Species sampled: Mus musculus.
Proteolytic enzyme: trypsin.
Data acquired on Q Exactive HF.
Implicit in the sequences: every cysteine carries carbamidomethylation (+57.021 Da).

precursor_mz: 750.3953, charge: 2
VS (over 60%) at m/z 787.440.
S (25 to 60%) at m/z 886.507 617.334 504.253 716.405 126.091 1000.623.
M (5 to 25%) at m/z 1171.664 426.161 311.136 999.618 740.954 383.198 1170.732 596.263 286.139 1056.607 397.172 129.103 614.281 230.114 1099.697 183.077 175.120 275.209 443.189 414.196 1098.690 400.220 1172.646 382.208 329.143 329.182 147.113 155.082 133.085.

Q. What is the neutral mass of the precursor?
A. 1498.776 Da [(m/z − 1.00728) × 2].

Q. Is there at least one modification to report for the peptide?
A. Yes: acetylation on K5.

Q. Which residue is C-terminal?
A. R, arginine.

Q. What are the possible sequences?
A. EAQDK[+42.0106]VAVLSQNR
Estimated probability: 0.99

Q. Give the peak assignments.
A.
mz,ion
126.091,imm. K(ac)-NH3
175.120,y1
183.077,b2-H2O
286.139,int(DK[+42.0106])
311.136,b3-H2O
329.143,b3
329.182,int(LSQ)
414.196,int(QDK[+42.0106])
426.161,b4-H2O
504.253,y4
596.263,b5-H2O
614.281,b5
617.334,y5
716.405,y6
787.440,y7
886.507,y8
1056.607,y9
1171.664,y10

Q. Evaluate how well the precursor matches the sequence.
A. The m/z calculates to 750.3943, so the error is +1.4 ppm.

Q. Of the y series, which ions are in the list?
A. y1, y4, y5, y6, y7, y8, y9 and y10.